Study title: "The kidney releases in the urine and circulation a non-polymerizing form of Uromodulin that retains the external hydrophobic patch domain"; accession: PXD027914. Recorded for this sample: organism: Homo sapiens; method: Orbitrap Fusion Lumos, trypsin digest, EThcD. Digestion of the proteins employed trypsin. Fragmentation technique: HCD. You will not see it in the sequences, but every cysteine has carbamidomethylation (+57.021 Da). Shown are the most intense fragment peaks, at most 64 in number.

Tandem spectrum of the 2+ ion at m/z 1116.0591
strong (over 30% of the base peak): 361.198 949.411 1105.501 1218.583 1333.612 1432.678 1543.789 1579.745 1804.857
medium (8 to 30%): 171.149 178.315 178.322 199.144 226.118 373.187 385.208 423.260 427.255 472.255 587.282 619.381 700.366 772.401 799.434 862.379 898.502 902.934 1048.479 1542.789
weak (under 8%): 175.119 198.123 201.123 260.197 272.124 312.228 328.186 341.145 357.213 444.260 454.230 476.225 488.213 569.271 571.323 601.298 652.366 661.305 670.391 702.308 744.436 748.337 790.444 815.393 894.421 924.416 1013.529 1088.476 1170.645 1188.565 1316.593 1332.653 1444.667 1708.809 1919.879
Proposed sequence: VVLDPQFVDIGVSNSGQDWR
Assignment confidence: 0.99
Modifications: none; Molecular formula: C99H151N27O32; Precursor mass error: +0.8 ppm; Intensity explained: 80%; Backbone bonds with an ion: 16 of 19; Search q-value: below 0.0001; Measured neutral mass: 2230.104 Da; Residues whose order the peaks leave open: P5-Q6, G16-Q17
Identified fragments:
175.119	y1
361.198	y2
476.225	y3
661.305	y5
748.337	y6
862.379	y7
949.411	y8
1048.479	y9
1105.501	y10
1218.583	y11
1333.612	y12
1432.678	y13
1579.745	y14
1804.857	y16
902.934	y16^2+
1919.879	y17
199.144	b2
312.228	b3
427.255	b4
652.366	b6
799.434	b7
898.502	b8
1013.529	b9
1088.476	y10-NH3
1316.593	y12-NH3
894.421	y16-NH3^2+
171.149	a2
198.123	int(PQ-CO)
226.118	int(PQ)
328.186	int(VLD)
341.145	int(DPQ)
357.213	int(IGVS)
373.187	int(PQF)
385.208	int(VDIG)
454.230	int(LDPQ)
472.255	int(PQFV)
488.213	int(DPQF)
587.282	int(PQFVD)
700.366	int(PQFVDI)